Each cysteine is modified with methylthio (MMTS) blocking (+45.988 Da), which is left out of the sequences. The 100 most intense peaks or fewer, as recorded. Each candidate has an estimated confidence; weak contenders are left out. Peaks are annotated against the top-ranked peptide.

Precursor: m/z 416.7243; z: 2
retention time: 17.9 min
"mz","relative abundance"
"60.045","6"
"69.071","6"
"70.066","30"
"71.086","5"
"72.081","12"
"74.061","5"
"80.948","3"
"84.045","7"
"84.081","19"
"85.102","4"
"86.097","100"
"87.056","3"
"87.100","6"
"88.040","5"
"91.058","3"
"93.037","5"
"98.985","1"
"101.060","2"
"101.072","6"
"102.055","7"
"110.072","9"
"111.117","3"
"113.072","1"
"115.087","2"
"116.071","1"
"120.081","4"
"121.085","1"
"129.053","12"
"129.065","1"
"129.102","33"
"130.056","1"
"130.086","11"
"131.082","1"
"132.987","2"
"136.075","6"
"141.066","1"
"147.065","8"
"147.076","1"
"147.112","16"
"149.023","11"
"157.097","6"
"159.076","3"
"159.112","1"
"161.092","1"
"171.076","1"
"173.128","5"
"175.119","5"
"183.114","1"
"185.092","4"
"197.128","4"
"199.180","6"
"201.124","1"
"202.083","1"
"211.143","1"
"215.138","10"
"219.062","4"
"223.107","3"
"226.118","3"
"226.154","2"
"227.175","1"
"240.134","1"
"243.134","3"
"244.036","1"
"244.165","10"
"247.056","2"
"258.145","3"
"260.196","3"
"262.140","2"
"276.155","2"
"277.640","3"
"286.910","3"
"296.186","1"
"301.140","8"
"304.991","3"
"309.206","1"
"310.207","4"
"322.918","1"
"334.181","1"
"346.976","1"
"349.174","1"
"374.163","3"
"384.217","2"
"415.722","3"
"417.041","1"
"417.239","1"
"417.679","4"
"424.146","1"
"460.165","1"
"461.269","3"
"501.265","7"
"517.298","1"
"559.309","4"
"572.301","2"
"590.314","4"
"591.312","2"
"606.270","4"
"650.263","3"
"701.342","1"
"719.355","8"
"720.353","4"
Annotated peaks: imm. S 60.045 | imm. E-H2O 84.045 | imm. K-NH3 84.081 | imm. L/I 86.097 | imm. N 87.056 | imm. L/I isotope 87.100 | imm. E 102.055 | y1-H2O 129.102 | y1-NH3 130.086 | y1 147.112 | a2 215.138 | b2 243.134 | y2 260.196 | internal EENS 460.165 | y4 461.269 | y5-H2O 572.301 | y5 590.314 | y5 isotope 591.312 | y6-H2O 701.342 | y6 719.355 | y6 isotope 720.353
Best match: IEENSLK (0.98)
Modified residues: none; Chemical formula: C35H61N9O14; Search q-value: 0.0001

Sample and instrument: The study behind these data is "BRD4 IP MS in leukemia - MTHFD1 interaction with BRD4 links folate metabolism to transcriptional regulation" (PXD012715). The sample is from Homo sapiens. Experimental condition: material: nuclear extract of leukemia cells; extract: BRD4 immunopurification, on-bead digest. Protease: trypsin. These are HCD spectra acquired on Q Exactive.